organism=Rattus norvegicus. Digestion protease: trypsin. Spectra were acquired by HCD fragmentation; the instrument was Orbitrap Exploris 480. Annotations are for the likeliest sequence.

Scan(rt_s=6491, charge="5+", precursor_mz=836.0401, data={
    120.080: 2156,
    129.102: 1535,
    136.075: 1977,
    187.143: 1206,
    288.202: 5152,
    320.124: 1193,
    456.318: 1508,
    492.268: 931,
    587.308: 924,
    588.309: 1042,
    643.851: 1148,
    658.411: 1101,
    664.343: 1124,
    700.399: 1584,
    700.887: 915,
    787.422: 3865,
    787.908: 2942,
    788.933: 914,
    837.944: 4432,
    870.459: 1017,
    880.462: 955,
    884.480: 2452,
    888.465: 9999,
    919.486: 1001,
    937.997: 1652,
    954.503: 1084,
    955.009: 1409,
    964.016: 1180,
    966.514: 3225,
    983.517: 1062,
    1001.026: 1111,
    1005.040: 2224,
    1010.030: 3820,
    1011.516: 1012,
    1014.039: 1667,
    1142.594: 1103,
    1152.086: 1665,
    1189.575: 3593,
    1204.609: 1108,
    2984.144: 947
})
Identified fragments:
ion	m/z
y2 +LR	288.202
y5 +NAD	588.309
y9	983.517
y9^2	492.268
y11^2 +RF	643.851
y12^2 +L	700.399
y13^2 +C[+71.0371]	787.422
y14^2 +T	837.944
y15^2 +T	888.465
y16^2 +V	937.997
y17^2 +G	966.514
y18^2 +S	1010.030
b4	456.318
b6 +TT	658.411
b16^2	884.480
b19^2 +SAT	1014.039
y18-H2O^2	1001.026
b11-H2O^2	587.308
b13-H2O^2	700.887
b17-NH3^2	919.486
b18-H2O^2	954.503
b18-NH3^2	955.009
b19-H2O^2	1005.040
b22-H2O^2	1142.594
a2	187.143
TMS internal	320.124
F immonium	120.080
Y immonium	136.075
Top hit: TLKLTTPTYGDLNHLVSATMSGVTTC[+71.0371]LRFPGQLNADLR
Est. probability: 40%
Measured neutral mass: 4175.164 Da